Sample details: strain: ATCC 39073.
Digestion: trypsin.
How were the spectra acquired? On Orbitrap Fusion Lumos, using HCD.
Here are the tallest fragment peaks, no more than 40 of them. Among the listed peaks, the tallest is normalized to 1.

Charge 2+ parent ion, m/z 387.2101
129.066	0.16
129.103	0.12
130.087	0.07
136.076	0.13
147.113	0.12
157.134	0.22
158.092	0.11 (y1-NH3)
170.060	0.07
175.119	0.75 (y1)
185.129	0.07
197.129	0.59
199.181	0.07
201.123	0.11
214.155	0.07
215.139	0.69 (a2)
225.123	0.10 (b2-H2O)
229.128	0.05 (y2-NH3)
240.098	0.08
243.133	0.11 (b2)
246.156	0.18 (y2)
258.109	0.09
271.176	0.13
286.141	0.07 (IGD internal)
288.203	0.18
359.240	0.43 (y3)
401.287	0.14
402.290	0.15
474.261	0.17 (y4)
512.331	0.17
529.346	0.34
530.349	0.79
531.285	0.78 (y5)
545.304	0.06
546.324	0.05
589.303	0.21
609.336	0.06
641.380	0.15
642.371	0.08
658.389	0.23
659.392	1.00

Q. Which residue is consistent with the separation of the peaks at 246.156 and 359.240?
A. The distance between the peaks is 113.084, which fits the residue mass of leucine or isoleucine (L/I), 113.084.

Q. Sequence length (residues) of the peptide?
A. It has 7 residues.

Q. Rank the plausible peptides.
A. EIGDLAR (prob. 99%)

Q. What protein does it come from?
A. Acetyl-CoA carboxylase, biotin carboxyl carrier protein (Moth_1525, Q2RIA5), residues 439 to 445; it is shared, with other genes numbering 1.

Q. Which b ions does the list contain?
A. b2.

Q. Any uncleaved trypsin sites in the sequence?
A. None.

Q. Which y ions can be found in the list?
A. y1, y2, y3, y4 and y5.